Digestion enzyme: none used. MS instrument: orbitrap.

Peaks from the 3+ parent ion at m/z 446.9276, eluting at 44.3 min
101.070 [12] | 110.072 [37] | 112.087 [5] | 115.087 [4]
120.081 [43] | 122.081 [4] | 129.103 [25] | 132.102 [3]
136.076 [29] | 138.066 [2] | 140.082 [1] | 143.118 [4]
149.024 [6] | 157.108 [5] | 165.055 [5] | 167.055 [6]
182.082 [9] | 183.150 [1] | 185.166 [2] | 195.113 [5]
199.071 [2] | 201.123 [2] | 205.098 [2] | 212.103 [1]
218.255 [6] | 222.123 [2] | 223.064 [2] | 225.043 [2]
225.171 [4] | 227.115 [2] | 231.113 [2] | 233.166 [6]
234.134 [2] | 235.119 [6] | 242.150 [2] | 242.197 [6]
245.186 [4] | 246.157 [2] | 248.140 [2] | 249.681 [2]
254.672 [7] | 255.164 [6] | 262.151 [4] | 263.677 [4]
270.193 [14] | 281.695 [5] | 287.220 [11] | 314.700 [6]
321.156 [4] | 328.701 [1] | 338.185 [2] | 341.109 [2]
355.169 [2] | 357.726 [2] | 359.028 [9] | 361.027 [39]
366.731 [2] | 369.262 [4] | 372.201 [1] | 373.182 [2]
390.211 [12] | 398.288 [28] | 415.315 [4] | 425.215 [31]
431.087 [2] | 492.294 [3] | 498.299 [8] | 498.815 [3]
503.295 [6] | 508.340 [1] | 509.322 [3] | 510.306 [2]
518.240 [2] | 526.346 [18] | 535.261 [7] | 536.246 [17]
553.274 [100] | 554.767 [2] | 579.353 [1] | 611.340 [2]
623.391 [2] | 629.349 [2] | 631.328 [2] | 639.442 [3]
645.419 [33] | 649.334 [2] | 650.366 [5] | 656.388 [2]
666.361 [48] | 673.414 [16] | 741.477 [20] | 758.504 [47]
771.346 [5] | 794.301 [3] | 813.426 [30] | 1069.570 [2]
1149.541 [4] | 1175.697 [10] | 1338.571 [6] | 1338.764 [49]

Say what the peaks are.
y1+ 182.082
y2+ 338.185
y3+ 425.215
y4+ 553.274
y5+ 666.361
y6+ 813.426
y8+ 1069.570
b2+ 270.193
b3+ 398.288
b4+ 526.346
b4++ 263.677
b5+ 673.414
b9++ 579.353
y2-NH3+ 321.156
y4-H2O+ 535.261
y4-NH3+ 536.246
y5-NH3+ 649.334
b4-H2O+ 508.340
b4-NH3+ 509.322
b4-H2O++ 254.672
b4-NH3++ 255.164
b5-NH3+ 656.388
b5-NH3++ 328.701
b8-H2O++ 492.294
a2+ 242.197
a5+ 645.419
precursor+ 1338.764
int(LQ) 242.150
int(QSR) 372.201
imm. Q 101.070
imm. R-NH3 112.087
imm. F 120.081
imm. Y 136.076

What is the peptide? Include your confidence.
* RIKQFLQSRY, 0.99

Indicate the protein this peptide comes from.
Signal transducer and activator of transcription 3 (STAT3, P40763), residues 85 to 94.